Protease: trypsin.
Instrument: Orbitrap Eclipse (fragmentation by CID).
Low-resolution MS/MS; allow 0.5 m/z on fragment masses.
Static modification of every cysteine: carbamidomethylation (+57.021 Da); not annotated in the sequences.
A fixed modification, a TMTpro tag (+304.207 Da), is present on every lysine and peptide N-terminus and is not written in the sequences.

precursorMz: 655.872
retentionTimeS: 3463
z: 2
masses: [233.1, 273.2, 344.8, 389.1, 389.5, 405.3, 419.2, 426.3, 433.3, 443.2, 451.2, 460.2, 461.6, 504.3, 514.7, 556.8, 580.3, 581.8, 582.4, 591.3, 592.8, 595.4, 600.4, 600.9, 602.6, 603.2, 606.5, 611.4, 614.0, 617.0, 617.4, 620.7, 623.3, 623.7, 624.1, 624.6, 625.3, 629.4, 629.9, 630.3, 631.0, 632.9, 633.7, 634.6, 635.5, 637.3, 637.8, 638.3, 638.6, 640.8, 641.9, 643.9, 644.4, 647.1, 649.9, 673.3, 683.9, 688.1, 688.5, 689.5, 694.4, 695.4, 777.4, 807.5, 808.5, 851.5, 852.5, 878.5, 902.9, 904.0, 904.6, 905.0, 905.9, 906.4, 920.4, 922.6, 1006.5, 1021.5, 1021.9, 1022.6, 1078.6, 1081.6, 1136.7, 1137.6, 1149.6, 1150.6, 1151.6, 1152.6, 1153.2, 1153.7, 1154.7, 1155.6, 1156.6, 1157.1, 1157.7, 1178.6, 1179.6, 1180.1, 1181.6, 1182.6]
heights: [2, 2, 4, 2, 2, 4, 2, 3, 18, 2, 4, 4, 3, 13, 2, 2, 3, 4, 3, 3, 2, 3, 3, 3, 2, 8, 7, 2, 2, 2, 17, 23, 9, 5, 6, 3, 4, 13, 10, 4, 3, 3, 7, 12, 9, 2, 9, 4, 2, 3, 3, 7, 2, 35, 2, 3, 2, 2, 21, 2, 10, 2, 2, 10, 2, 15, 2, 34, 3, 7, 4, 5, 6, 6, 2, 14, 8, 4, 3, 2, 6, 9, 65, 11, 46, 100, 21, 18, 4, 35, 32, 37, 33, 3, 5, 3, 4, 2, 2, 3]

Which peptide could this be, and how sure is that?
{"QAIAYAVDR": "99%"}

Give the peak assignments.
b8 at 1136.7 | prec-18^2 at 647.1 | y8 at 878.5 | b4 at 688.5 | b1 at 433.3 | b3 at 617.4 | b5 at 851.5 | b6 at 922.6 | b2 at 504.3 | b8 M+1 at 1137.6 | y7 at 807.5 | y6 at 694.4 | y5 at 623.3 | a1 at 405.3 | b7 at 1021.5 | b6-18 at 904.6 | b3-17 at 600.4 | y2-17 at 273.2 | b5 M+1 at 852.5 | b4 M+1 at 689.5 | y7 M+1 at 808.5 | y6 M+1 at 695.4

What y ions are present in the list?
y5, y6, y7 and y8.

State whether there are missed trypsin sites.
There are none.

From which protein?
Solute-binding protein family 5 domain-containing protein (KY5_5282, A0A291QES0), residues 339 to 347.

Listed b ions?
b1, b2, b3, b4, b5, b6, b7 and b8.